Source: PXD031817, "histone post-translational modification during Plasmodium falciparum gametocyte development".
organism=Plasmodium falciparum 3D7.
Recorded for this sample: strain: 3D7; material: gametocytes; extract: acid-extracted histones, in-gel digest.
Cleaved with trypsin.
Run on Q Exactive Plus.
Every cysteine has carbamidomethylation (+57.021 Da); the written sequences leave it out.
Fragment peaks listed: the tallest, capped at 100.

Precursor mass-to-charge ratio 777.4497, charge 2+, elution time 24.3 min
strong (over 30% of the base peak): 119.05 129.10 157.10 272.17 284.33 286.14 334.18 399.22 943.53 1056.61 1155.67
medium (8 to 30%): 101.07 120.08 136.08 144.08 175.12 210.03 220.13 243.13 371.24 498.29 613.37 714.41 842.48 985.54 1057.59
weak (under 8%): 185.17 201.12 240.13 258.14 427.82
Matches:
* GVELVITQTLEVPR 0.99
Mods: none
Molecular formula: C69H120N18O22
Monoisotopic mass: 1552.8825 Da
Backbone bonds with an ion: 11 of 13
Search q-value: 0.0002
Species: Plasmodium falciparum
Stretches of unproven order: G1-V2, L10-E11
Annotated peaks:
- y1, 175.12
- y2, 272.17
- y3, 371.24
- y5, 613.37
- y6, 714.41
- y7, 842.48
- y8, 943.53
- y9, 1056.61
- y10, 1155.67
- b2, 157.10
- b3, 286.14
- b4, 399.22
- b5, 498.29
- a2, 129.10
- a3, 258.14
- internal-EL, 243.13
- imm. Q, 101.07